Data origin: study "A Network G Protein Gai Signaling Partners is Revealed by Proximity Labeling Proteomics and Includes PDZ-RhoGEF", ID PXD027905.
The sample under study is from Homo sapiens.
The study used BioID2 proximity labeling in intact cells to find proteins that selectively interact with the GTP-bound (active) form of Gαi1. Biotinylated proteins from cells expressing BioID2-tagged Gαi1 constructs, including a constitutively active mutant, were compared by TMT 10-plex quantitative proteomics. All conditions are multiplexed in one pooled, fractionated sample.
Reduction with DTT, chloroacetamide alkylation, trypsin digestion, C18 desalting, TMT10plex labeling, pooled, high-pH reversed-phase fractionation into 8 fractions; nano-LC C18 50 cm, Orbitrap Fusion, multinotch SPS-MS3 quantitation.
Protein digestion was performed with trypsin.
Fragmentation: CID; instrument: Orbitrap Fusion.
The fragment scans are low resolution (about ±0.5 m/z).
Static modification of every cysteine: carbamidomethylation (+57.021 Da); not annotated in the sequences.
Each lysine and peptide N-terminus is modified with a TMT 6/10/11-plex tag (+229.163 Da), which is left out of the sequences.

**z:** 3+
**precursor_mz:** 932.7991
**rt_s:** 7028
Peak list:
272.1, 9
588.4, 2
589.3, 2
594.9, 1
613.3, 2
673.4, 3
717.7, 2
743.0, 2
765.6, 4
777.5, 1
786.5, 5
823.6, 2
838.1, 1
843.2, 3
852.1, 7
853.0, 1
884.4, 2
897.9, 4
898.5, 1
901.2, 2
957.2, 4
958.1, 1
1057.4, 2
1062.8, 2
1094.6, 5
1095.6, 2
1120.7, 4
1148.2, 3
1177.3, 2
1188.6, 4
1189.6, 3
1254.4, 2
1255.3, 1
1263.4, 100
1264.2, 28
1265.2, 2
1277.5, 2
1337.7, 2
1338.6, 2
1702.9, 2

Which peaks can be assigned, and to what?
{"272.1": "y2", "673.4": "b4", "786.5": "b12^2", "852.1": "b13^2", "884.4": "y8", "957.2": "b15^2", "1094.6": "y10", "1095.6": "y10+i", "1188.6": "b8", "1189.6": "b8+i", "1263.4": "b21^2", "1702.9": "b13"}

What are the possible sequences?
#1 AEQDREVMPAQSMPLPTELGDPR - very strong, 99%

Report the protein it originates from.
Protein AHNAK2 (AHNAK2, Q8IVF2), residues 381 to 403.

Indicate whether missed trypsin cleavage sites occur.
1 skipped, after R5.